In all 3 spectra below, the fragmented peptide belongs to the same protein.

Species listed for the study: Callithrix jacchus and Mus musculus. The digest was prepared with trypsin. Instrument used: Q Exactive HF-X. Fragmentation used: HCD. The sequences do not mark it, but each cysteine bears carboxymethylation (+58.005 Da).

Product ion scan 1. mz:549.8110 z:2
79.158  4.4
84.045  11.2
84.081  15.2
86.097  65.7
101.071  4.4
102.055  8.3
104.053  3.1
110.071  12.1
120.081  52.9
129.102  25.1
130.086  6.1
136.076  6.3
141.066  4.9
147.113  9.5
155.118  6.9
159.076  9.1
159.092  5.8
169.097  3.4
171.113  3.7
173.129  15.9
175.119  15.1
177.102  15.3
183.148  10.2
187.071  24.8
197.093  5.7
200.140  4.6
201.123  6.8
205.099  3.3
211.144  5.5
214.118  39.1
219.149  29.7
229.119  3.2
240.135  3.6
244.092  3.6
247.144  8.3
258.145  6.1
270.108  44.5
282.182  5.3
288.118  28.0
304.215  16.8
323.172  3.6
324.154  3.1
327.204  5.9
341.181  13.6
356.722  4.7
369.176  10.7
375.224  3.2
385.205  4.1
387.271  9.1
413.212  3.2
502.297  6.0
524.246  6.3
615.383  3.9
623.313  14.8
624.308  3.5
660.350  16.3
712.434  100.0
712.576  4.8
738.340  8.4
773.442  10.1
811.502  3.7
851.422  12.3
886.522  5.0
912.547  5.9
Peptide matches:
* GETVPLDVLR: firm
Ion assignments:
79.158  4.4 [?]
84.045  11.2 [imm E-H2O]
84.081  15.2 [?]
86.097  65.7 [imm L/I]
101.071  4.4 [?]
102.055  8.3 [imm E]
104.053  3.1 [?]
110.071  12.1 [?]
120.081  52.9 [?]
129.102  25.1 [?]
130.086  6.1 [?]
136.076  6.3 [?]
141.066  4.9 [?]
147.113  9.5 [?]
155.118  6.9 [?]
159.076  9.1 [a2+]
159.092  5.8 [?]
169.097  3.4 [?]
171.113  3.7 [?]
173.129  15.9 [internal-TV-CO]
175.119  15.1 [y1+]
177.102  15.3 [?]
183.148  10.2 [internal-PL-CO]
187.071  24.8 [b2+]
197.093  5.7 [?]
200.140  4.6 [?]
201.123  6.8 [internal-TV]
205.099  3.3 [?]
211.144  5.5 [internal-PL]
214.118  39.1 [?]
219.149  29.7 [?]
229.119  3.2 [internal-LD]
240.135  3.6 [?]
244.092  3.6 [?]
247.144  8.3 [?]
258.145  6.1 [?]
270.108  44.5 [b3-H2O+]
282.182  5.3 [?]
288.118  28.0 [b3+]
304.215  16.8 [?]
323.172  3.6 [?]
324.154  3.1 [?]
327.204  5.9 [?]
341.181  13.6 [?]
356.722  4.7 [y6++]
369.176  10.7 [b4-H2O+]
375.224  3.2 [?]
385.205  4.1 [?]
387.271  9.1 [y3+]
413.212  3.2 [?]
502.297  6.0 [y4+]
524.246  6.3 [?]
615.383  3.9 [y5+]
623.313  14.8 [?]
624.308  3.5 [?]
660.350  16.3 [?]
712.434  100.0 [y6+]
712.576  4.8 [?]
738.340  8.4 [?]
773.442  10.1 [?]
811.502  3.7 [y7+]
851.422  12.3 [?]
886.522  5.0 [?]
912.547  5.9 [y8+]
Apparently also in the isolation window: VNILGEVVEK [z=2] - y1+ 147.113, b2+ 214.118, b3+ 327.204, y3+ 375.224, y6+ 660.350, y7+ 773.442, y8+ 886.522

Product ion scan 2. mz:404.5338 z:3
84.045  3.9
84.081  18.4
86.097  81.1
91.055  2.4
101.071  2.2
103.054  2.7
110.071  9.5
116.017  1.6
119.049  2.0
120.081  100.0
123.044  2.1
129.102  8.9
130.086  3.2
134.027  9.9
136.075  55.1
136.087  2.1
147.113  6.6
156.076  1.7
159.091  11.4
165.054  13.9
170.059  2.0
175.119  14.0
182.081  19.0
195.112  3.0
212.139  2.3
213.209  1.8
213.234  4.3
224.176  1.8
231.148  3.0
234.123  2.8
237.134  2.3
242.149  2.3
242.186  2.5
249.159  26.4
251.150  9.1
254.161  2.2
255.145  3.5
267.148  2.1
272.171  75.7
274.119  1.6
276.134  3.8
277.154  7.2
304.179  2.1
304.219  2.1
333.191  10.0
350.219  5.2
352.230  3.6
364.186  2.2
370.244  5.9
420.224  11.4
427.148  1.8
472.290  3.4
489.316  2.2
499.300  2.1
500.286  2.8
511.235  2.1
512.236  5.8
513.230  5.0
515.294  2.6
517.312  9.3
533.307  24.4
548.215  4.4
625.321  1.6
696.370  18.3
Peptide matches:
* KLQFFCDPR: firm
Ion assignments:
84.045  3.9 [imm Q-NH3]
84.081  18.4 [imm K-NH3]
86.097  81.1 [imm L/I]
91.055  2.4 [?]
101.071  2.2 [imm Q]
103.054  2.7 [?]
110.071  9.5 [?]
116.017  1.6 [?]
119.049  2.0 [?]
120.081  100.0 [imm F]
123.044  2.1 [?]
129.102  8.9 [?]
130.086  3.2 [?]
134.027  9.9 [?]
136.075  55.1 [?]
136.087  2.1 [?]
147.113  6.6 [?]
156.076  1.7 [?]
159.091  11.4 [?]
165.054  13.9 [?]
170.059  2.0 [?]
175.119  14.0 [y1+]
182.081  19.0 [?]
195.112  3.0 [?]
212.139  2.3 [?]
213.209  1.8 [?]
213.234  4.3 [?]
224.176  1.8 [b2-H2O+]
231.148  3.0 [?]
234.123  2.8 [?]
237.134  2.3 [?]
242.149  2.3 [internal-LQ]
242.186  2.5 [b2+]
249.159  26.4 [?]
251.150  9.1 [?]
254.161  2.2 [y2-H2O+]
255.145  3.5 [y2-NH3+]
267.148  2.1 [?]
272.171  75.7 [y2+]
274.119  1.6 [?]
276.134  3.8 [internal-QF]
277.154  7.2 [?]
304.179  2.1 [?]
304.219  2.1 [?]
333.191  10.0 [?]
350.219  5.2 [?]
352.230  3.6 [b3-H2O+]
364.186  2.2 [?]
370.244  5.9 [b3+]
420.224  11.4 [?]
427.148  1.8 [?]
472.290  3.4 [?]
489.316  2.2 [a4+]
499.300  2.1 [b4-H2O+]
500.286  2.8 [b4-NH3+]
511.235  2.1 [?]
512.236  5.8 [?]
513.230  5.0 [?]
515.294  2.6 [?]
517.312  9.3 [b4+]
533.307  24.4 [?]
548.215  4.4 [y4+]
625.321  1.6 [?]
696.370  18.3 [?]

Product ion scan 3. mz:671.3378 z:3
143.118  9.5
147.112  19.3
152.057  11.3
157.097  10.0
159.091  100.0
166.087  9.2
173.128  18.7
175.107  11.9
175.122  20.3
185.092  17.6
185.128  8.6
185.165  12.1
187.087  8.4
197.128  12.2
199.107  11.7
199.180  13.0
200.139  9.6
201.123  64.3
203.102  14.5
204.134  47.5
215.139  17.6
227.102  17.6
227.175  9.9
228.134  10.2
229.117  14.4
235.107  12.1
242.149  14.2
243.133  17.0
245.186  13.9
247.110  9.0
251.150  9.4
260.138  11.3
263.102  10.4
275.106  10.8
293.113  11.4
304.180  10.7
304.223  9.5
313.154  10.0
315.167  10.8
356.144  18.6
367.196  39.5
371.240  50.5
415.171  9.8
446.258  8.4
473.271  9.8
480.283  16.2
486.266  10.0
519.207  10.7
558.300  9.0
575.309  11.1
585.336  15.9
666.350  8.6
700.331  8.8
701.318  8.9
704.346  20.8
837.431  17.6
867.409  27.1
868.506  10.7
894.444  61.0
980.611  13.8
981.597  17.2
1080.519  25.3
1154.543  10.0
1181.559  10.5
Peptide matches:
* TTAGLCLLTWGGNWLYGK: firm
Ion assignments:
143.118  9.5 [?]
147.112  19.3 [y1+]
152.057  11.3 [?]
157.097  10.0 [?]
159.091  100.0 [imm W]
166.087  9.2 [?]
173.128  18.7 [?]
175.107  11.9 [a2+]
175.122  20.3 [?]
185.092  17.6 [b2-H2O+]
185.128  8.6 [?]
185.165  12.1 [?]
187.087  8.4 [?]
197.128  12.2 [?]
199.107  11.7 [?]
199.180  13.0 [?]
200.139  9.6 [?]
201.123  64.3 [?]
203.102  14.5 [b2+]
204.134  47.5 [y2+]
215.139  17.6 [?]
227.102  17.6 [?]
227.175  9.9 [?]
228.134  10.2 [?]
229.117  14.4 [?]
235.107  12.1 [?]
242.149  14.2 [internal-AGL]
243.133  17.0 [?]
245.186  13.9 [?]
247.110  9.0 [?]
251.150  9.4 [?]
260.138  11.3 [?]
263.102  10.4 [?]
275.106  10.8 [?]
293.113  11.4 [?]
304.180  10.7 [?]
304.223  9.5 [?]
313.154  10.0 [b4-H2O+]
315.167  10.8 [?]
356.144  18.6 [?]
367.196  39.5 [y3+]
371.240  50.5 [?]
415.171  9.8 [internal-WGGN]
446.258  8.4 [?]
473.271  9.8 [?]
480.283  16.2 [y4+]
486.266  10.0 [?]
519.207  10.7 [?]
558.300  9.0 [?]
575.309  11.1 [?]
585.336  15.9 [?]
666.350  8.6 [y5+]
700.331  8.8 [b7-H2O+]
701.318  8.9 [?]
704.346  20.8 [?]
837.431  17.6 [y7+]
867.409  27.1 [?]
868.506  10.7 [?]
894.444  61.0 [y8+]
980.611  13.8 [?]
981.597  17.2 [?]
1080.519  25.3 [y9+]
1154.543  10.0 [?]
1181.559  10.5 [y10+]

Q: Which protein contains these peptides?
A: Acylglycerol kinase, mitochondrial (AGK, U3CSI9, Callithrix jacchus).

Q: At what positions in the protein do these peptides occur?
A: TTAGLCLLTWGGNWLYGK (15-32), GETVPLDVLR (185-194), KLQFFCDPR (403-411).

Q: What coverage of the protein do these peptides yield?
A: covered=37; length=421 residues; coverage=9%